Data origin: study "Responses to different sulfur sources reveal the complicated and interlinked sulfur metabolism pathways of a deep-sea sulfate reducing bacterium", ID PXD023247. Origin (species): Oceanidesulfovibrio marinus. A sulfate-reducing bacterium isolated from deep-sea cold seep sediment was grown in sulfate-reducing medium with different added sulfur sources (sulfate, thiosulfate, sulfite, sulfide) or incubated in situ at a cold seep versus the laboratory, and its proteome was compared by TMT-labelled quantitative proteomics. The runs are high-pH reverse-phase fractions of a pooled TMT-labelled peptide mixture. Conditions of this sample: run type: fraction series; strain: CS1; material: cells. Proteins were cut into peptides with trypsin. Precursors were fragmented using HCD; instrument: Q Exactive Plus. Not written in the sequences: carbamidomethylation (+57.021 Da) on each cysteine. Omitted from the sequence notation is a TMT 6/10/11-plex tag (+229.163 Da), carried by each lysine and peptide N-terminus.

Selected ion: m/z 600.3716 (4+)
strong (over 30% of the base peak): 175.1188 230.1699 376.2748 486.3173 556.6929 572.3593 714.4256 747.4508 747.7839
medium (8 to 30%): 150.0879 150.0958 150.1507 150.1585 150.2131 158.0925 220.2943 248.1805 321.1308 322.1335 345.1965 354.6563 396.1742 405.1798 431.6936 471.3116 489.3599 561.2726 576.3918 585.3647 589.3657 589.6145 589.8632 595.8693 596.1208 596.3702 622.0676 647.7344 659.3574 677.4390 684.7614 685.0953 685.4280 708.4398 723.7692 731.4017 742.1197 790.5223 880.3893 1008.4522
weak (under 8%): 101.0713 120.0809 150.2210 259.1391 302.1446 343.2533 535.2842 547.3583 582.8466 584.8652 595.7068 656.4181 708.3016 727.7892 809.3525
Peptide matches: {"DIGVKPELKPVTSATR": "99%"}
Modifications: only the fixed ones; Molecular formula: C99[13C]12H191N24[15N]3O30; Theoretical neutral mass: 2397.4564 Da; Matched intensity: 39%; Backbone bonds with an ion: 9 of 15; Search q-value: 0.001; Stretches of unproven order: G3-V4, P6-K9, P10-V11, T12-S13
Annotated peaks: 230.1699 = cleaved tag, 175.1188 = y1+, 556.6929 = b9+++, 486.3173 = b5++, 714.4256 = y11++, 685.4280 = y15+++, 345.1965 = b1+, 742.1197 = b15+++, 731.4017 = y7+, 596.3702 = p-H2O++++ 2nd isotope, 596.1208 = p-H2O++++ isotope, 595.8693 = p-H2O++++, 708.4398 = b14+++, 685.0953 = b13+++ isotope, 622.0676 = b11+++, 647.7344 = y14+++, 158.0925 = y1-NH3+, 684.7614 = b13+++, 259.1391 = y2-NH3+, 535.2842 = y5+, 595.7068 = y12+++
Likely also present: DTDM(ox)TAQLTSIK/3 at m/z 599.99, with 376.2748 = y1+, 489.3599 = y2+, 561.2726 = b3+, 576.3918 = y3+, 677.4390 = y4+, 708.3016 = b4+, 790.5223 = y5+, 809.3525 = b5+, 880.3893 = b6+, 1008.4522 = b7+